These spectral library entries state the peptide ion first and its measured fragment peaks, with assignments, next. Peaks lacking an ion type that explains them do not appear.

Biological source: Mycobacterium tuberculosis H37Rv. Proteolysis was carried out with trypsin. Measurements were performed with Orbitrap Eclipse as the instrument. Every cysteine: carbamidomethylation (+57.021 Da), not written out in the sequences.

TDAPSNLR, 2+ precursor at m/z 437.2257
BEGIN PEAKS
175.119 = 0.22 = y1
189.087 = 0.25 = a2
217.082 = 0.61 = b2
285.157 = 0.14 = y5-NH3++
293.670 = 0.37 = y5++
402.246 = 0.06 = y3
489.278 = 0.35 = y4
569.307 = 0.09 = y5-NH3
586.331 = 1.00 = y5
657.366 = 0.47 = y6
772.392 = 0.12 = y7
END PEAKS
Confidence: 0.99

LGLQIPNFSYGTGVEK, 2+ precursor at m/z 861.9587
BEGIN PEAKS
120.081 = 0.15 = Imm-F
129.102 = 0.27 = y1-H2O
136.075 = 0.21 = Imm-Y
143.118 = 0.23 = a2
147.113 = 0.13 = y1
171.113 = 0.31 = b2
212.103 = 0.30 = internal PN
214.155 = 0.19 = internal LQ-CO
242.150 = 0.58 = internal LQ
258.145 = 0.18 = y2-H2O
276.157 = 0.14 = y2
284.197 = 0.43 = b3
299.172 = 0.53 = internal GLQ
315.166 = 0.08 = internal GTGV
359.172 = 0.27 = internal PNF
384.263 = 0.12 = a4
395.230 = 0.12 = b4-NH3
412.257 = 0.58 = b4
432.246 = 0.19 = y4
446.207 = 0.14 = internal PNFS
533.291 = 0.16 = y5
551.269 = 0.35 = y10++
590.315 = 0.52 = y6
753.377 = 0.28 = y7
840.411 = 0.24 = y8
987.480 = 0.21 = y9
1101.527 = 0.14 = y10
1180.569 = 0.14 = y11-H2O
1198.576 = 1.00 = y11
1311.677 = 0.09 = y12
END PEAKS
Confidence: 0.99